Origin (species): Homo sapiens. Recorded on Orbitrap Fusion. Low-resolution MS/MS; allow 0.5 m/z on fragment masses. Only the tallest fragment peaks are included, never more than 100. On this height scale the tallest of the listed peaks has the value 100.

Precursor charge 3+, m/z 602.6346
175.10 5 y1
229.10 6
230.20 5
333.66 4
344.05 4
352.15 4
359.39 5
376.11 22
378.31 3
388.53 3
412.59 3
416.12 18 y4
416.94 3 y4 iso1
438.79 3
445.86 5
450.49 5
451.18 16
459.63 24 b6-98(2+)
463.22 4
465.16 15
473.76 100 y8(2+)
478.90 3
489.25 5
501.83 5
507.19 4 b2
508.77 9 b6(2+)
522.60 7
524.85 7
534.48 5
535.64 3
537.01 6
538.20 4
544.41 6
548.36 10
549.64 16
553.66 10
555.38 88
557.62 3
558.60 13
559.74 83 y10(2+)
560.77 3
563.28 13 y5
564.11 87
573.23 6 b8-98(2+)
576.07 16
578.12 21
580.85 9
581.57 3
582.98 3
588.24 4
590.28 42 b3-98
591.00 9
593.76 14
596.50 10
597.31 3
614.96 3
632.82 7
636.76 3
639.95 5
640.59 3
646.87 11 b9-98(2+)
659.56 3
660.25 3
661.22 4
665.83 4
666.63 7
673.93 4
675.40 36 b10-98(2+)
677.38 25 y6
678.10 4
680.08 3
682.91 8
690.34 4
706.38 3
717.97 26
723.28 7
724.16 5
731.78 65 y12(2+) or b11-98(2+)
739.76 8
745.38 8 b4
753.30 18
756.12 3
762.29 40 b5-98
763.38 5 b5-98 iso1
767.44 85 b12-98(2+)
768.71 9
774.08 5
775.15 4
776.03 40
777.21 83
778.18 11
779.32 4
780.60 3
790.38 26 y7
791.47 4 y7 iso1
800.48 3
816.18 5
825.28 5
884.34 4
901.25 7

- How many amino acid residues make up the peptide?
  13 residues long.

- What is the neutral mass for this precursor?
  A neutral mass of 1804.882 Da follows from (m/z − 1.00728) × 3.

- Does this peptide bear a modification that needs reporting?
  Yes, the peptide bears a TMT 6/10/11-plex tag on the N-terminus and phosphorylation on T3.

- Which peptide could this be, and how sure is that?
  [+229.1629]-NYT[+79.9663]GDRLNFGLAR
Est. probability: 0.99
Other contenders: nothing close

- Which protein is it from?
  Triokinase/FMN cyclase (TKFC, Q3LXA3), residues 110 to 122.

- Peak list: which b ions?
  b2, b4 and b6.

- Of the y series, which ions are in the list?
  y1, y4, y5, y6, y7, y8 and y10.